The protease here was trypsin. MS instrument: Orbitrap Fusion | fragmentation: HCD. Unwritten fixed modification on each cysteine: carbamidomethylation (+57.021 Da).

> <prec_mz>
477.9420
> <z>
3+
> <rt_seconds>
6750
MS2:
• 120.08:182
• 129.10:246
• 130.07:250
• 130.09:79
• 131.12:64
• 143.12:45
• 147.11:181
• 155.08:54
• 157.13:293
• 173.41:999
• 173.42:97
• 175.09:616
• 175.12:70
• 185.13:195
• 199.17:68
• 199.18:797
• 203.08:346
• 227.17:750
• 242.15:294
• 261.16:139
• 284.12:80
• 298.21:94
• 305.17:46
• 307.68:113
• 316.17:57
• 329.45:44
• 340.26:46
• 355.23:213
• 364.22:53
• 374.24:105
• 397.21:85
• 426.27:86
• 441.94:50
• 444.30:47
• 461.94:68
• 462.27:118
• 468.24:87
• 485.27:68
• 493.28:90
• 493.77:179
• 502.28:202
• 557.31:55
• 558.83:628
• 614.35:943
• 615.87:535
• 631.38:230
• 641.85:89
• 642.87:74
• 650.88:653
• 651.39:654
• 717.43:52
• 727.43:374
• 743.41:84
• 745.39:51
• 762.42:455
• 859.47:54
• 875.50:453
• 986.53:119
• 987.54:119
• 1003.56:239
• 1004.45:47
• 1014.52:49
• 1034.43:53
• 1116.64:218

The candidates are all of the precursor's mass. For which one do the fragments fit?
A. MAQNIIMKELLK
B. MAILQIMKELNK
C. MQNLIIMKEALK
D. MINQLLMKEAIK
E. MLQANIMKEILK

B, peptide MAILQIMKELNK. How many b and y ions match? 3 for A, 14 for B, 2 for C, 2 for D and 2 for E.

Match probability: 99%
Labelled peaks:
m/z 129.10: y1-H2O+
m/z 130.09: y1-NH3+
m/z 147.11: y1+
m/z 157.13: int AI-CO
m/z 175.09: a2+
m/z 185.13: int AI
m/z 199.18: int IL-CO
m/z 203.08: b2+
m/z 227.17: int IL
m/z 242.15: int LQ
m/z 261.16: y2+
m/z 298.21: int AIL
m/z 307.68: y5-NH3++
m/z 316.17: b3+
m/z 355.23: int ILQ
m/z 374.24: y3+
m/z 426.27: int AILQ
m/z 485.27: y4-H2O+
m/z 493.28: y8-H2O++
m/z 493.77: y8-NH3++
m/z 502.28: y8++
m/z 557.31: b5+
m/z 558.83: y9++
m/z 614.35: y5-NH3+
m/z 631.38: y5+
m/z 650.88: y11++
m/z 651.39: y11++ M+1
m/z 745.39: y6-NH3+
m/z 762.42: y6+
m/z 875.50: y7+
m/z 986.53: y8-NH3+
m/z 987.54: y8-NH3+ M+1
m/z 1003.56: y8+
m/z 1116.64: y9+